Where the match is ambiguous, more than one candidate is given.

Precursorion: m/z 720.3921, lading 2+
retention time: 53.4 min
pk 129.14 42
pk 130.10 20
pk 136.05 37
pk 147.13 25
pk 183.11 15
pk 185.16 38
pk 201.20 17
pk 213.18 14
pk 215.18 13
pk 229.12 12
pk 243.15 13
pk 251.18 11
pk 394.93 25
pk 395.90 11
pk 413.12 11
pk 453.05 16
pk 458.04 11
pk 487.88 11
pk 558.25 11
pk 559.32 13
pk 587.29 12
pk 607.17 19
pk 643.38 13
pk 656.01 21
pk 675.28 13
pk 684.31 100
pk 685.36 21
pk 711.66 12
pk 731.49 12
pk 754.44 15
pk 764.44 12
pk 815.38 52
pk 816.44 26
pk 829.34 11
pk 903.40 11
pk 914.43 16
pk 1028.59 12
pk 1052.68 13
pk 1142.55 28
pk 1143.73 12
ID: LAINNVMPGQINR (99%)
Modifications: none
Monoisotopic mass: 1438.7715 Da
Bonds covered: 7 of 12
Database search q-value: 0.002
Measured neutral mass: 1438.770 Da
Stretches of unproven order: L1-A2, G9-R13
Ions assigned:
185.16  b2
587.29  y5
684.31  y6
685.36  y6 isotope
711.66  precursor-H2O++
815.38  y7
816.44  y7 isotope
914.43  y8
1028.59  y9
1142.55  y10
1143.73  y10 isotope

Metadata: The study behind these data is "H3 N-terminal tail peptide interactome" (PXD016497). Species sampled: Xenopus laevis. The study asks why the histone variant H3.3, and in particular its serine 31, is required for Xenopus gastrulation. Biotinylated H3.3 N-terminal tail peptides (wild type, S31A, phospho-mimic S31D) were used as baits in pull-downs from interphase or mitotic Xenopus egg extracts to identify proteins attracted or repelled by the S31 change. Experimental condition: material: egg extract; extract: biotinylated H3.3 N-terminal tail peptide pull-down, streptavidin beads. Enzymatic digestion was performed using trypsin. MS/MS on Orbitrap Fusion, fragmentation by HCD. The fragment scans are low resolution (about ±0.5 m/z).